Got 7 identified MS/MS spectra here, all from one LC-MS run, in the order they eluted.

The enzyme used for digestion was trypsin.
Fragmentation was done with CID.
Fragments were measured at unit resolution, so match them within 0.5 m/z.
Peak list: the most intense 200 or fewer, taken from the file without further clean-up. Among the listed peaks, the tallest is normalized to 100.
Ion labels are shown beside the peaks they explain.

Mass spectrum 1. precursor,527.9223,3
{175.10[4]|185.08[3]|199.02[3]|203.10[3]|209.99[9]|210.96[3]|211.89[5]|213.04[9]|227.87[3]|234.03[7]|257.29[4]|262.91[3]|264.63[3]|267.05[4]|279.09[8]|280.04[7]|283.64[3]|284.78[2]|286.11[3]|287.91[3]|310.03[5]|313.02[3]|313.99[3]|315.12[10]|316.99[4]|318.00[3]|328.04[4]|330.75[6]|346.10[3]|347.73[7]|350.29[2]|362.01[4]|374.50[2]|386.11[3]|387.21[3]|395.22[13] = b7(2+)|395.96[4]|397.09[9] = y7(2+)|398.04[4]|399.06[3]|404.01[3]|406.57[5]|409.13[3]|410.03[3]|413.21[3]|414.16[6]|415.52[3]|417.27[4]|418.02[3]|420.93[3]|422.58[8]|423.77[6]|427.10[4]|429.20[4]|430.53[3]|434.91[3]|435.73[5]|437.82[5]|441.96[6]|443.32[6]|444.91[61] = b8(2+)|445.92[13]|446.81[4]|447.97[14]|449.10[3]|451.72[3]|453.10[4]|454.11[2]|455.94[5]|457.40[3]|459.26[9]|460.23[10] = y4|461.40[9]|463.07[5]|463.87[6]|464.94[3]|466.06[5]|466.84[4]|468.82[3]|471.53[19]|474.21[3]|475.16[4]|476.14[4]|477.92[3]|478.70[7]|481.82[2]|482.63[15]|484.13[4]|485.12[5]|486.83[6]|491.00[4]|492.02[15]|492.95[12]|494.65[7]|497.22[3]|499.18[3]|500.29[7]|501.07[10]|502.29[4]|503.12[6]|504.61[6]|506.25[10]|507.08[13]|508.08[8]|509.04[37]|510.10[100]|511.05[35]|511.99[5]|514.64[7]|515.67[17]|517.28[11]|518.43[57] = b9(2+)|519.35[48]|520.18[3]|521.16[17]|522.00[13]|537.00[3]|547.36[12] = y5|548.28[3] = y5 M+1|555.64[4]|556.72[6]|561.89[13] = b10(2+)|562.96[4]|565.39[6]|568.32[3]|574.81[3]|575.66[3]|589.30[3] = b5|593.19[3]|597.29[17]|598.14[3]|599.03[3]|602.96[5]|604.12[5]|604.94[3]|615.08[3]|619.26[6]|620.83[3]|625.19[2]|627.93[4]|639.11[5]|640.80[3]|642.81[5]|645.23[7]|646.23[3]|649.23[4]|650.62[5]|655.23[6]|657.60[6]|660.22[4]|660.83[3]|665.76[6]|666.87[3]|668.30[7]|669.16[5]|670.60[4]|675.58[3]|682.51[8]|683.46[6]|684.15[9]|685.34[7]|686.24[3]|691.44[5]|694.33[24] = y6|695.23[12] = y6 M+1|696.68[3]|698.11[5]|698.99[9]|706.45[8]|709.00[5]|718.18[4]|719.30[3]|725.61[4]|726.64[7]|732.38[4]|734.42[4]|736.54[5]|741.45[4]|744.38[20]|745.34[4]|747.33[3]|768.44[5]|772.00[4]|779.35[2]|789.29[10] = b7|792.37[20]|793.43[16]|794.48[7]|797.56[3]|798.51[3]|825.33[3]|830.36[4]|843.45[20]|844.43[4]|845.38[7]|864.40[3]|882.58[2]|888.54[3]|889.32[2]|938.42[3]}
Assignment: RPGDYAEVFSDPTK (confidence 0.98)
Elemental formula: C70H104N18O24; Monoisotopic mass: 1580.7471 Da; Precursor error: -1.3 ppm; Matched intensity: 16%; Backbone bonds with an ion: 5 of 13

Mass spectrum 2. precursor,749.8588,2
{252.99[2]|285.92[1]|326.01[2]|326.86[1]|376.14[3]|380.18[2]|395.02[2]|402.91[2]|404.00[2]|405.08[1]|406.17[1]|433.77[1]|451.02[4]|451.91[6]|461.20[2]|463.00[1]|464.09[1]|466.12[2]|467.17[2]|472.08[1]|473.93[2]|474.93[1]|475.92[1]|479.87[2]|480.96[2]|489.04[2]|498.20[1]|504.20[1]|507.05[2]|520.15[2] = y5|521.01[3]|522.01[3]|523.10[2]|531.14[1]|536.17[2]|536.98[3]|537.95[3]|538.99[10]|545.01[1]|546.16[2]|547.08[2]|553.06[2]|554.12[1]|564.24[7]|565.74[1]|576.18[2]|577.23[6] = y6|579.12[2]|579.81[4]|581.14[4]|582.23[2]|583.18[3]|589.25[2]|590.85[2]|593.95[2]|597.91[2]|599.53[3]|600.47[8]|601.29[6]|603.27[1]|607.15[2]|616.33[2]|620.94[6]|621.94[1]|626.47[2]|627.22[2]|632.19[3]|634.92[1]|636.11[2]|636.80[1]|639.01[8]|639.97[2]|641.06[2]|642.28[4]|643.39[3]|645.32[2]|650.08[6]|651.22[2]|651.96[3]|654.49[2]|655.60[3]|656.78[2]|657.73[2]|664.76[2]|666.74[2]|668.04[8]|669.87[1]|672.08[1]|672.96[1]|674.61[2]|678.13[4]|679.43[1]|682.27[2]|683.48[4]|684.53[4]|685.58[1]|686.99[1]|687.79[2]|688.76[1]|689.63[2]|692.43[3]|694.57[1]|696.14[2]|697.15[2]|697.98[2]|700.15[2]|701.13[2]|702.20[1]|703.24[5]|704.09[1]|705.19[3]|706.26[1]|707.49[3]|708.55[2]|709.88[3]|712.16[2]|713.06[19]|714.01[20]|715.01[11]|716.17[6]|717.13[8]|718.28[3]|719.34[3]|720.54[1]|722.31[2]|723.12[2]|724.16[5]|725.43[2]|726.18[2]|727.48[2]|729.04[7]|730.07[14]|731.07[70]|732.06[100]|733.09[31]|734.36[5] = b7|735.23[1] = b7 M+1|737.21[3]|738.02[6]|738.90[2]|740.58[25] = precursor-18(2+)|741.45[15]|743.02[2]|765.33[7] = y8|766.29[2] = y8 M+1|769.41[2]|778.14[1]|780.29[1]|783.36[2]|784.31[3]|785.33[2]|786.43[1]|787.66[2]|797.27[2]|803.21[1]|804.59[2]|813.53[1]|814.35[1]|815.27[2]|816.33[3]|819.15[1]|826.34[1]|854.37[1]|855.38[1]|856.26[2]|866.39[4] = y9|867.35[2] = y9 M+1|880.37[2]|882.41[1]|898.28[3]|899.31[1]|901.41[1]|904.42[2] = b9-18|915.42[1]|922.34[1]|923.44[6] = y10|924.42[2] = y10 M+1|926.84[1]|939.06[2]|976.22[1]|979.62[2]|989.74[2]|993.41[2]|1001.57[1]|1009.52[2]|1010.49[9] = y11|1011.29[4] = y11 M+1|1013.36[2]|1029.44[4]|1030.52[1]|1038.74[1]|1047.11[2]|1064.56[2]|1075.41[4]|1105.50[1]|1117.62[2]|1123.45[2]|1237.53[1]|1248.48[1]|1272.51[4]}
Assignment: LDFLSGTSTGGSNSR (confidence 0.90)
Elemental formula: C61H99N19O25; Monoisotopic mass: 1497.7059 Da; Precursor error: -1.9 ppm; Matched intensity: 10%; Backbone bonds with an ion: 6 of 14

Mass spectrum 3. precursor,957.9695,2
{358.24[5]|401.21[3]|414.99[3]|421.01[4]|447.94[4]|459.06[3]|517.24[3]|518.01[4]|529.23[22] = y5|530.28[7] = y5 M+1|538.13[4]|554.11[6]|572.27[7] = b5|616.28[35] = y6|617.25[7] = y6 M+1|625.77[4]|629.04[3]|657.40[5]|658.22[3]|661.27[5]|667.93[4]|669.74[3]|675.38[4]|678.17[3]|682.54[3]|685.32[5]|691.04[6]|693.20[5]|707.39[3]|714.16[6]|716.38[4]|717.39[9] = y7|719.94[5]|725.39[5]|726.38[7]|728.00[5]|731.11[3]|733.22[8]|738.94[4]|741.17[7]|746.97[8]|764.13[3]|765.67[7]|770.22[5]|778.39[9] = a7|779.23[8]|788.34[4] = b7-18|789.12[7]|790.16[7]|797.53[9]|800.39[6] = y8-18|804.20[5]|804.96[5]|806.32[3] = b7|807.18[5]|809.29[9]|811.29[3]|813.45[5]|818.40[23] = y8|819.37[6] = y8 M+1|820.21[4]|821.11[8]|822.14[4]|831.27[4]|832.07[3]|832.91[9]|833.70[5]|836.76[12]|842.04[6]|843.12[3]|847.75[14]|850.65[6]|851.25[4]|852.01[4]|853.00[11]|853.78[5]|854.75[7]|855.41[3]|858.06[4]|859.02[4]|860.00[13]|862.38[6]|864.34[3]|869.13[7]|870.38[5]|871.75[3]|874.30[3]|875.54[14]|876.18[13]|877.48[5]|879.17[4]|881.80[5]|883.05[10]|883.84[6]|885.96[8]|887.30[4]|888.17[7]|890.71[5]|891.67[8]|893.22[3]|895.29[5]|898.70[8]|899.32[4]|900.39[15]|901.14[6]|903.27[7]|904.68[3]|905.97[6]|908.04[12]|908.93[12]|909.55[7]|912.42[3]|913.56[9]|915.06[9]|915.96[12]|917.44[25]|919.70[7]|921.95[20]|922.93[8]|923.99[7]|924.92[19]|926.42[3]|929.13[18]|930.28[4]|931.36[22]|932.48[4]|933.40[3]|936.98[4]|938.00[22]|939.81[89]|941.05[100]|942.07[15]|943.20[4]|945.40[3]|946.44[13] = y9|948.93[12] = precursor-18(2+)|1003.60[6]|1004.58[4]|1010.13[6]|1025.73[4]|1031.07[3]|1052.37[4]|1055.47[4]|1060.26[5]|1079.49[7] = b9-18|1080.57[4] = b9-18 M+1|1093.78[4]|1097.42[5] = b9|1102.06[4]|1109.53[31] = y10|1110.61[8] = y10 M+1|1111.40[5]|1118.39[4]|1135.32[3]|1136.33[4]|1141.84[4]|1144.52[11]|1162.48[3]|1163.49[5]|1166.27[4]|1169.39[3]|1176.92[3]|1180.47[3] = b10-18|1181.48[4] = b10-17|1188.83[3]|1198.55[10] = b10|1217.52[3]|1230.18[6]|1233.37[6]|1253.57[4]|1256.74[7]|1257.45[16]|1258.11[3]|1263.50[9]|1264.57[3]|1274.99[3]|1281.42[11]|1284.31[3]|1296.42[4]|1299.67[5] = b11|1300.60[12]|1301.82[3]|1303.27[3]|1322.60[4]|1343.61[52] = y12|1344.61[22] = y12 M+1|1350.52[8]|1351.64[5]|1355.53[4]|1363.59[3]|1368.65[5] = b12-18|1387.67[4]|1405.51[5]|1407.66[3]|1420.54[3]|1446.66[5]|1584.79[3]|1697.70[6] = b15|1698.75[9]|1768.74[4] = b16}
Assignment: LEDTISFYQTTSPDVAK (confidence 0.99)
Elemental formula: C85H131N19O31; Monoisotopic mass: 1913.9258 Da; Precursor error: -0.7 ppm; Matched intensity: 21%; Backbone bonds with an ion: 9 of 16

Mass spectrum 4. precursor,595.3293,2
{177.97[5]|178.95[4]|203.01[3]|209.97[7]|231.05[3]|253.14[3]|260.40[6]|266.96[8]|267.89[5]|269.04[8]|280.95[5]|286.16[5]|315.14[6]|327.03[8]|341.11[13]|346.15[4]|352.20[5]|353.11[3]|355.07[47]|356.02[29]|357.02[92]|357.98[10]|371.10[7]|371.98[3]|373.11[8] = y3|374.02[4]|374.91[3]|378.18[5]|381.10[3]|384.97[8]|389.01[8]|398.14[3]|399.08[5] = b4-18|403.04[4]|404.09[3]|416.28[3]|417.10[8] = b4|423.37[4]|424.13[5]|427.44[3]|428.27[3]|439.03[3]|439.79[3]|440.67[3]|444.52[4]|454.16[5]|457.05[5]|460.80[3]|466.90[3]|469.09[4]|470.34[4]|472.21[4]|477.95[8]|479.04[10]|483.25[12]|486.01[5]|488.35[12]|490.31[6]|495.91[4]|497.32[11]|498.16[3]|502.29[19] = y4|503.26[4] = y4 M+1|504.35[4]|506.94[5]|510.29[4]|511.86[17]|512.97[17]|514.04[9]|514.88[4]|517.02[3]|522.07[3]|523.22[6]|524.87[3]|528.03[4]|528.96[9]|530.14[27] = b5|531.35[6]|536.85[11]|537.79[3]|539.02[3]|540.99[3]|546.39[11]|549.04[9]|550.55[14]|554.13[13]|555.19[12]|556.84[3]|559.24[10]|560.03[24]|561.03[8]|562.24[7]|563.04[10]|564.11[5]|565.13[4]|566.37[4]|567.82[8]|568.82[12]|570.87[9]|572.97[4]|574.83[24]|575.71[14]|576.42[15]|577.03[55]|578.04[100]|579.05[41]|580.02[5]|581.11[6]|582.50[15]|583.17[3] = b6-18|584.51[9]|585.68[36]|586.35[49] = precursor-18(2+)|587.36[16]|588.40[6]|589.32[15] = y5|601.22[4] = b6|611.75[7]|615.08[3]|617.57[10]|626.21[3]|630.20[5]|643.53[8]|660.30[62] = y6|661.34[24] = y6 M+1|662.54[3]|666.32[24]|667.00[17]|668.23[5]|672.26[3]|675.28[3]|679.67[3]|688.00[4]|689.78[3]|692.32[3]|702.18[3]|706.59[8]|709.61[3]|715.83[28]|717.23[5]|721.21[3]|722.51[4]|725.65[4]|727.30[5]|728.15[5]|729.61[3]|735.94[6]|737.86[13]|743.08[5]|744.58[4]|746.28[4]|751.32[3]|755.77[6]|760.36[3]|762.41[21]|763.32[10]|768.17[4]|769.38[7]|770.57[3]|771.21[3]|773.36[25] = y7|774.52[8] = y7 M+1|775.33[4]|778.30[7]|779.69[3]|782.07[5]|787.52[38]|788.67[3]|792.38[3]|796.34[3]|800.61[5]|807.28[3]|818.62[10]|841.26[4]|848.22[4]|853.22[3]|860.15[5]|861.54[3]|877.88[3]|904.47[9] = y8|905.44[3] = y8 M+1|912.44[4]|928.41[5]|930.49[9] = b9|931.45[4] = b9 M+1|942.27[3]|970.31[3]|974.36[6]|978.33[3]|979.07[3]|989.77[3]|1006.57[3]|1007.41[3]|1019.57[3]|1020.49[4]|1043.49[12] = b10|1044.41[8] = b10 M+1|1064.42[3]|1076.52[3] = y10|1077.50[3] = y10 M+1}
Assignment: LGDMLASEILK (confidence 0.99)
Elemental formula: C52H92N12O17S; Monoisotopic mass: 1188.6424 Da; Precursor error: +1.4 ppm; Matched intensity: 17%; Backbone bonds with an ion: 9 of 10

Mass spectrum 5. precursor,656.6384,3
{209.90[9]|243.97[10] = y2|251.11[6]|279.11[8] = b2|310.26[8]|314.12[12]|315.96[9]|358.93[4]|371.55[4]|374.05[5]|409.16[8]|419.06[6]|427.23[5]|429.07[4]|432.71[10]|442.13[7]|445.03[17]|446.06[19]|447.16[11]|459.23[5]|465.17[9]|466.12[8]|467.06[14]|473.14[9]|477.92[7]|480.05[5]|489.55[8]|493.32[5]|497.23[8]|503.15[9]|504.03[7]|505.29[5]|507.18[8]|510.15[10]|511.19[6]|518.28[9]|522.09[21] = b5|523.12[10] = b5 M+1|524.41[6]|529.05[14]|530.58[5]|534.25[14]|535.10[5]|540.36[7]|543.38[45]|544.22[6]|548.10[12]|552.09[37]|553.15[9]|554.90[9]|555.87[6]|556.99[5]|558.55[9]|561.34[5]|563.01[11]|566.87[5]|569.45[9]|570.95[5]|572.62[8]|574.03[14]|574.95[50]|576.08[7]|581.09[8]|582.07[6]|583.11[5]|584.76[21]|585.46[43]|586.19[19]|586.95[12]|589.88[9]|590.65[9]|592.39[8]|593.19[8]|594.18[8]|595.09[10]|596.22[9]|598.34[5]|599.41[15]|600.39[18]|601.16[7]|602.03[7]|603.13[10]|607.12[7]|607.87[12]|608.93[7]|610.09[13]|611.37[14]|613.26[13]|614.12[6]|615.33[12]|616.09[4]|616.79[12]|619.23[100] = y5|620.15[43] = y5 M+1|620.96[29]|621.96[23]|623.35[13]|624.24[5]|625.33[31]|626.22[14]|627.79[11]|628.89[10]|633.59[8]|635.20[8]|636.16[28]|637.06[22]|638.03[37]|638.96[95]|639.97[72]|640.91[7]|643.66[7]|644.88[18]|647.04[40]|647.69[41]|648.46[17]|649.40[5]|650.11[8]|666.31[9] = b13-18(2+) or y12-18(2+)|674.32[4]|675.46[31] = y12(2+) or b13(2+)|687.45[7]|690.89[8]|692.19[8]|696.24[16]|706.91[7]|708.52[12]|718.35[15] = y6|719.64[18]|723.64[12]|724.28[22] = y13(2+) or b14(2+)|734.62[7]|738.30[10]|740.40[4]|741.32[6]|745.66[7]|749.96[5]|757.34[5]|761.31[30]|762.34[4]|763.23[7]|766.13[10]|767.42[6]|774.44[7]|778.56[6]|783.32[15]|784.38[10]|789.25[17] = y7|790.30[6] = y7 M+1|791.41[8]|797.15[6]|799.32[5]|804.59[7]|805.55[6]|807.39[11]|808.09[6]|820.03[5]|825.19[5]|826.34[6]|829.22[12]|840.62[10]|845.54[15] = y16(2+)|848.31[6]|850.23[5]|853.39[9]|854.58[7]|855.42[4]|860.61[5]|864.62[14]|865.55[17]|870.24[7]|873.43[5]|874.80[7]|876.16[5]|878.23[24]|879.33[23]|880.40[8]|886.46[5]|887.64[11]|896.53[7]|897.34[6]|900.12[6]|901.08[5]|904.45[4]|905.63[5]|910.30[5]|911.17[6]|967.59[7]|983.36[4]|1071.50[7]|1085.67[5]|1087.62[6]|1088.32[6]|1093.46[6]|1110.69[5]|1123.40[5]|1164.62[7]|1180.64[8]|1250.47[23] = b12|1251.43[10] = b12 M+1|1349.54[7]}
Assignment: DYGGEPFIDGQAVPYDPK (confidence 0.90)
Elemental formula: C90H126N20O30; Monoisotopic mass: 1966.8949 Da; Precursor error: -0.8 ppm; Matched intensity: 14%; Backbone bonds with an ion: 6 of 17

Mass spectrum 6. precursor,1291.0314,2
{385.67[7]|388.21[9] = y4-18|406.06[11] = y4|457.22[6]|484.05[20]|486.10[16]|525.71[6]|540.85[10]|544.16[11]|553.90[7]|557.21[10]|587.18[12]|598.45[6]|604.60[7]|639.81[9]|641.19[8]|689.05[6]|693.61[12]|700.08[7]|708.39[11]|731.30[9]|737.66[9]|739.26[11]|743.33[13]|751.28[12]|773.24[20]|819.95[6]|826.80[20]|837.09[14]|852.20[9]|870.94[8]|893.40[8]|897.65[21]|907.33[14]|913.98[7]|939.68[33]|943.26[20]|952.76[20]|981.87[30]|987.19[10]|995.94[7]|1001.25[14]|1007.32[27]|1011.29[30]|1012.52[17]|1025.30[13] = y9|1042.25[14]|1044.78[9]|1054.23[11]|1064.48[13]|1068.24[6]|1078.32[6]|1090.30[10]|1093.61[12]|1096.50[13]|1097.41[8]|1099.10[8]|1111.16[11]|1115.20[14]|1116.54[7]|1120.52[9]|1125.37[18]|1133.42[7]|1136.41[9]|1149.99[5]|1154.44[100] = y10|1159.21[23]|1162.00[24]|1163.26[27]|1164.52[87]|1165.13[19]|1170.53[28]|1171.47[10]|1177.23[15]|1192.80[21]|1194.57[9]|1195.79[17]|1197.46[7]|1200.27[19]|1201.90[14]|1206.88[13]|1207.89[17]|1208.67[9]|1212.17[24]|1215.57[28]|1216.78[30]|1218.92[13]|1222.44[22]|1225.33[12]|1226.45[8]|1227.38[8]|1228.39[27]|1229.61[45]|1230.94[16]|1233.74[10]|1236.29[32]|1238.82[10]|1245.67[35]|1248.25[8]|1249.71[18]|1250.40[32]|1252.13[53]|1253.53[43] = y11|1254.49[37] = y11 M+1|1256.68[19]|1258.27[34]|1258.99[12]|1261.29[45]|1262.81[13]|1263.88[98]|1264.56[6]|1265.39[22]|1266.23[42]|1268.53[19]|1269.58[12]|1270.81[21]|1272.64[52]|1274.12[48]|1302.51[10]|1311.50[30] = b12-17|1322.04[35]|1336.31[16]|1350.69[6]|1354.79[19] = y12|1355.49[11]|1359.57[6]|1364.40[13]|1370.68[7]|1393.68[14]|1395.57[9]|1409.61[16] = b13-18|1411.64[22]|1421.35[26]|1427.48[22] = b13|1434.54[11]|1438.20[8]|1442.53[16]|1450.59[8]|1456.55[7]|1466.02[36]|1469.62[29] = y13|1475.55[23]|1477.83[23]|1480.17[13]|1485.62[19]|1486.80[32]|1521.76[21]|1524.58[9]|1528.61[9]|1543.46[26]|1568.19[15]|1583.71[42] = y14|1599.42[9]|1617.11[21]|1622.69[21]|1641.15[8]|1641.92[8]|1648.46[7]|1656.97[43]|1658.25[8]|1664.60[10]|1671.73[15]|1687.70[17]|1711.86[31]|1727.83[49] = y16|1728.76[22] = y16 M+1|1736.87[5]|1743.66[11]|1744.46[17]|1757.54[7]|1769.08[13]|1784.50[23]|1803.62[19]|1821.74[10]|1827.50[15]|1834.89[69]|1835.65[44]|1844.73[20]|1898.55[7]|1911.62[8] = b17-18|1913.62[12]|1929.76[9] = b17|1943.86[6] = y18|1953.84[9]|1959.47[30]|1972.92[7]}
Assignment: IM(ox)DDFDTSGNDTVEEDEFVAGMK (confidence 0.90)
Elemental formula: C107H161N25O45S2; Monoisotopic mass: 2580.0520 Da; Precursor error: -1.4 ppm; Matched intensity: 14%; Backbone bonds with an ion: 10 of 22

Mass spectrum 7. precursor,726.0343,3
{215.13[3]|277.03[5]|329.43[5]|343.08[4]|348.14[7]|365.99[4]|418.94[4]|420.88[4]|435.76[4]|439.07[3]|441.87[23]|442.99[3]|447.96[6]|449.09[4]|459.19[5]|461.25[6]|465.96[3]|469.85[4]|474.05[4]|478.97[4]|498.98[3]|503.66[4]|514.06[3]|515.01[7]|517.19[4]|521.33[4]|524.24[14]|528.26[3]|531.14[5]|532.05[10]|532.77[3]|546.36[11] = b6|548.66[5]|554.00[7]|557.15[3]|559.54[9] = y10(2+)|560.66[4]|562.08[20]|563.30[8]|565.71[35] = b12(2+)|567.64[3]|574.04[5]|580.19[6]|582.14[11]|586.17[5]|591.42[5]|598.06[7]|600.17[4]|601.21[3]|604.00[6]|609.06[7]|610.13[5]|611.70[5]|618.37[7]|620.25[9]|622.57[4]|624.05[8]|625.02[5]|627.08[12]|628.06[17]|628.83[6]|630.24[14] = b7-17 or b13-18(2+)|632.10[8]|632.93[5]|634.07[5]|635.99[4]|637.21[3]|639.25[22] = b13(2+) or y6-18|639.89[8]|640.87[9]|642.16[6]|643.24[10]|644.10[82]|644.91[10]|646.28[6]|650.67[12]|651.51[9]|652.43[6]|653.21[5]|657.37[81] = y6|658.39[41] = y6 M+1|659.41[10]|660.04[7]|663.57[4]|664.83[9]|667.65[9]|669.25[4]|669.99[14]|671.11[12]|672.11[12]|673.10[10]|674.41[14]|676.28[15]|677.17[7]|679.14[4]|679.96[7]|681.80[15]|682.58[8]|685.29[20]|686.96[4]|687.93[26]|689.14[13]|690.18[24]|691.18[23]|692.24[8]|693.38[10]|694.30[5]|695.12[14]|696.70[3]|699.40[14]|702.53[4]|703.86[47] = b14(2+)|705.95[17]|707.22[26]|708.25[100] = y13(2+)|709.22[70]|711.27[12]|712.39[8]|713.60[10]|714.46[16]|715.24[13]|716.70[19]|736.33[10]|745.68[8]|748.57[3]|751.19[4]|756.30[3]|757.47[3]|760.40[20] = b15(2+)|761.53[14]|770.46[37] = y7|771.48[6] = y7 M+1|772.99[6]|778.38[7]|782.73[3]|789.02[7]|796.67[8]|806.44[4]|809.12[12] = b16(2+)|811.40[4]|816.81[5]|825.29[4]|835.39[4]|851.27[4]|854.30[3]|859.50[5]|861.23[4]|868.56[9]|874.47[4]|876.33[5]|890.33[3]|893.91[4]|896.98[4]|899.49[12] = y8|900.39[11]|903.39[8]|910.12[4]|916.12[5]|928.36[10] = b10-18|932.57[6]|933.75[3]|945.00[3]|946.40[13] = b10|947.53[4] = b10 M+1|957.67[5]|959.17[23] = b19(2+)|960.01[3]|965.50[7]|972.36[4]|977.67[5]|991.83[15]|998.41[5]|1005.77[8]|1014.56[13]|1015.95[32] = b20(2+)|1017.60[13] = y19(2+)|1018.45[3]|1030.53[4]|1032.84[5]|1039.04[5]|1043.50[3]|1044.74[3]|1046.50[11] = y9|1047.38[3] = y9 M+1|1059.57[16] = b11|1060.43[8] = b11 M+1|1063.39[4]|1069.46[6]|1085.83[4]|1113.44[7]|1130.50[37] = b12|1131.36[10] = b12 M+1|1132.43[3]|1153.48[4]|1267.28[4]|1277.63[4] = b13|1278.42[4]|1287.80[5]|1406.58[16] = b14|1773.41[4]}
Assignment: AADSSNTDLALAFELPGGWLK (confidence 0.99)
Elemental formula: C98H150N24O32; Monoisotopic mass: 2175.0848 Da; Precursor error: -1.7 ppm; Matched intensity: 32%; Backbone bonds with an ion: 12 of 20